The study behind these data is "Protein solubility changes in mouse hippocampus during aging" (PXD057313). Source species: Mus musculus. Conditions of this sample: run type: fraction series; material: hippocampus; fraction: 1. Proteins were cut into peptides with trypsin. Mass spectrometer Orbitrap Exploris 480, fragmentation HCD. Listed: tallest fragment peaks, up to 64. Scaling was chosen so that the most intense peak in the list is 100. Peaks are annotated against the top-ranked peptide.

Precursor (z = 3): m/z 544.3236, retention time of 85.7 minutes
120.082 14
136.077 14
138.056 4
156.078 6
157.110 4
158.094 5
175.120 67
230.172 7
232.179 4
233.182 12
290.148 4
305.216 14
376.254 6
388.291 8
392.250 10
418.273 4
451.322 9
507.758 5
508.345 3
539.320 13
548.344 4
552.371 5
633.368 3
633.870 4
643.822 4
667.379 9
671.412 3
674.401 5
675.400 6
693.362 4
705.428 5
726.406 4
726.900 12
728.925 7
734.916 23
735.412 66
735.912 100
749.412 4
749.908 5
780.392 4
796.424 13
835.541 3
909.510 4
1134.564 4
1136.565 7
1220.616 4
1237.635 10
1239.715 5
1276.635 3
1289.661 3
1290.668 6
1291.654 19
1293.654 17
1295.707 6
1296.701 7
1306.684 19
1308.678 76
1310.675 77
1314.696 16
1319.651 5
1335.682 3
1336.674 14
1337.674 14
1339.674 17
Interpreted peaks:
* 175.120 = y1+
* 290.148 = y2+
* 835.541 = y4+
* 418.273 = y4++
* 1239.715 = y7+
* 392.250 = b1+
* 539.320 = b2+
* 667.379 = b3+
* 796.424 = b4+
* 909.510 = b5+
* 671.412 = b6++
* 728.925 = b7++
* 157.110 = y1-H2O+
* 158.094 = y1-NH3+
* 705.428 = y3-NH3+
* 120.082 = imm(F)
* 305.216 = cleaved tag
Suggested sequence: (tmtpro)-SFQELK(tmtpro)DR
Match confidence: 0.99
Could also be: none found
Modified residues: a TMTpro tag on the N-terminus and a TMTpro tag on K6 | Precursor error: +9.4 ppm | Backbone bonds with an ion: 7 of 7 | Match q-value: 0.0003 | Neutral mass: 1629.949 Da